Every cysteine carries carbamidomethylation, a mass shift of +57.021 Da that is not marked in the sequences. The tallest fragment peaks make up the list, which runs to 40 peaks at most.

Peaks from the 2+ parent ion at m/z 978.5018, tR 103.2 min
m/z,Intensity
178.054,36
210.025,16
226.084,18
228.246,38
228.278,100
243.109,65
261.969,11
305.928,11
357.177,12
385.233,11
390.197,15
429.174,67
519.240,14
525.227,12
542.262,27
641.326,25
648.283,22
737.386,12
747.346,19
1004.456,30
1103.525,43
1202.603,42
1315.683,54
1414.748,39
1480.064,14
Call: NQADIVLVVEQVQ(deam)ENEK (confidence 98%)
Molecular formula: C83H138N22O32 | Monoisotopic mass: 1954.9848 Da | Explained intensity: 69% | Bond coverage: 11 of 16 | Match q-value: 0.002 | Source protein: Apolipophorins (DBV15_00558, A0A4S2KSG0) | Observed mass: 1954.989 Da | Stretches of unproven order: N1-Q2, A3-D4, E10-Q11, N15-K17
Explained peaks: 429.174 -> b4 | 243.109 -> b2 | 1315.683 -> y11 | 1103.525 -> y9 | 1202.603 -> y10 | 1414.748 -> y12 | 1004.456 -> y8 | 542.262 -> b5 | 641.326 -> b6 | 648.283 -> y5 | 747.346 -> y6 | 226.084 -> b2-17 | 390.197 -> y3 | 519.240 -> y4 | 525.227 -> b5-17 | 737.386 -> b7-17 | 357.177 -> VEQ internal

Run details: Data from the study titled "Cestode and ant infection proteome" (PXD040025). The sample was obtained from Temnothorax nylanderi. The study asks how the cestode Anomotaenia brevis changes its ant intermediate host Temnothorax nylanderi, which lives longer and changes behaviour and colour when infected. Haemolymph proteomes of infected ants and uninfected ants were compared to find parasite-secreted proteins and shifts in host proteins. The proteins underwent trypsin digestion. Mass spectrometer Q Exactive HF, fragmentation HCD.